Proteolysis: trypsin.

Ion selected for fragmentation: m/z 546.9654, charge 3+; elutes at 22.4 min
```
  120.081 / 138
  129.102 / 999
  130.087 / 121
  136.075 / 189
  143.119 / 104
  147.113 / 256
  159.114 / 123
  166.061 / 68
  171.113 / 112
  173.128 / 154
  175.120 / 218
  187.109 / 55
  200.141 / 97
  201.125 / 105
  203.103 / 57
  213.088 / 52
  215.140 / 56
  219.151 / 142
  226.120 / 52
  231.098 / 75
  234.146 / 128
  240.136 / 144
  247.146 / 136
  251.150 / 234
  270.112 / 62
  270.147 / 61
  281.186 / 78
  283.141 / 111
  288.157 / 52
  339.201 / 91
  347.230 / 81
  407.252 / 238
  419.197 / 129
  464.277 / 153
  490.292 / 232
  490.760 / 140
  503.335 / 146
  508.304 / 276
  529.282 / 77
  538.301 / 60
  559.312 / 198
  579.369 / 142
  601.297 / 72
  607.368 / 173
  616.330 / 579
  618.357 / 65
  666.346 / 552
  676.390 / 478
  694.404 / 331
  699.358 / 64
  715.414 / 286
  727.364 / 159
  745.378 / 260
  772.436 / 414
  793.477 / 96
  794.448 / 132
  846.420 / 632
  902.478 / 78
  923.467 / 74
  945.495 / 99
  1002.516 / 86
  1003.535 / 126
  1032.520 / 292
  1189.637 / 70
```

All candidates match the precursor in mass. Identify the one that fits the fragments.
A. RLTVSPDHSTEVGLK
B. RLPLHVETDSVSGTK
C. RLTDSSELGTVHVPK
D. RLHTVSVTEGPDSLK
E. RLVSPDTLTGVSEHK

Answer: D
Matched b and y ion counts: 2 for A, 1 for B, 2 for C, 13 for D and 1 for E.

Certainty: 99%
What each peak is:
129.102 y1-H2O
846.420 y8
616.330 y6
676.390 b6-H2O
694.404 b6
1032.520 y10
508.304 b4
745.378 y7
147.113 y1
407.252 b3
490.292 b4-H2O
559.312 y5
607.368 b5
727.364 y7-H2O
130.087 y1-NH3
945.495 y9
793.477 b7
347.230 y3
270.112 int(GPD)
270.147 int(TVS-H2O)
288.157 int(TVS)